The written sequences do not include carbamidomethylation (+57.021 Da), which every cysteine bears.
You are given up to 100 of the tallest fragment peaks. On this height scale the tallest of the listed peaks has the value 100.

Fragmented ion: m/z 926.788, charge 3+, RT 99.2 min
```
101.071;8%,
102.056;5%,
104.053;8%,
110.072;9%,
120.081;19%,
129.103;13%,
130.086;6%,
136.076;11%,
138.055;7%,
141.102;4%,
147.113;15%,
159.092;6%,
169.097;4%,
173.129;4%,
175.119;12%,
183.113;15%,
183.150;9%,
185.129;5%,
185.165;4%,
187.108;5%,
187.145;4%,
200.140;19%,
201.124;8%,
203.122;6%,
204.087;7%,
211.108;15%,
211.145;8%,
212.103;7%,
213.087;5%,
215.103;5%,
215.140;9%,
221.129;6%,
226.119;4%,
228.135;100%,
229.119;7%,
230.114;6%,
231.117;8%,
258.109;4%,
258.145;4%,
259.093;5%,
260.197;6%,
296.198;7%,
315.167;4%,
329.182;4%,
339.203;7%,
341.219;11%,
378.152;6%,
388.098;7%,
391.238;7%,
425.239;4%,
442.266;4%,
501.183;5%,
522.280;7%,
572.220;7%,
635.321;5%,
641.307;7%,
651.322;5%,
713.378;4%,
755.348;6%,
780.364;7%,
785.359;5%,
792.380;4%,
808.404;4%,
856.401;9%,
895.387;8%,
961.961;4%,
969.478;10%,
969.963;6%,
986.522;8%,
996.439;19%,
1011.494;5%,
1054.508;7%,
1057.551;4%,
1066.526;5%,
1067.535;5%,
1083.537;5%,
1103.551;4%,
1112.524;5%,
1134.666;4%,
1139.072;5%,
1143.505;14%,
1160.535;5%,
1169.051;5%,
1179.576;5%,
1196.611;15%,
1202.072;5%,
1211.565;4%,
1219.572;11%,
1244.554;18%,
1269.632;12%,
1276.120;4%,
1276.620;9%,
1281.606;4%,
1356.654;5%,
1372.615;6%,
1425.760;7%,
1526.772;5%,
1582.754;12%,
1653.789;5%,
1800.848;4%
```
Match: LNITNN(deam)GIHFAPLQTFTDEEMMIK (prob. 0.85) or LNITN(deam)NGIHFAPLQTFTDEEMMIK (prob. 0.10)
Formula: C123H192N30O39S2
Bonds covered: 18 of 23
Protein's organism: Homo sapiens
Measured neutral mass: 2777.342 Da
Residues the ladder does not order: L1-N2, N5-N6, G7-H9, P12-L13
Assigned peaks, assuming the first: 228.14: b(2)+; 120.08: F immonium; 200.14: a(2)+; 996.44: y(8)+; 1244.55: y(10)+; 1196.61: b(11)+; 211.11: b(2)-NH3+; 147.11: y(1)+; 1143.51: y(9)+; 129.10: y(1)-H2O+; 1582.75: y(13)+; 341.22: b(3)+; 1219.57: y(21)++; 183.15: int PL-CO; 110.07: H immonium; 1276.62: y(22)++ isotope; 215.14: int IT; 104.05: M immonium; 211.15: int PL; 101.07: Q immonium; 895.39: y(7)+; 339.20: int PLQ; 522.28: y(4)+; 780.36: y(6)+; 212.10: int QT-H2O; 391.24: y(3)+; 1054.51: y(18)++; 130.09: y(1)-NH3+; 260.20: y(2)+; 1372.62: y(11)+; 230.11: int QT; 1179.58: b(11)-NH3+; 259.09: int EE; 1169.05: y(20)++; 651.32: y(5)+; 1653.79: y(14)+; 102.06: E immonium; 1160.54: y(20)-NH3++; 1276.12: y(22)++; 187.15: int IT-CO; 442.27: b(4)+; 329.18: int NIT; 141.10: int AP-CO; 169.10: int AP; 1800.85: y(15)+; 425.24: b(4)-NH3+
Looks chimeric with: MVM(ox)PSWFDLMGLSPDAPEDEAGIKK, charge 3, m/z 927.44; its peaks: 231.12: b(2)+; 378.15: b(3)+; 986.52: y(9)+; 1057.55: y(10)+; 1269.63: y(12)+; 1526.77: y(15)+

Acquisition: Organism: Homo sapiens. Sample conditions: material: kidney tissue; method: LC-MS/MS, Q Exactive HF. Fragmentation technique: HCD.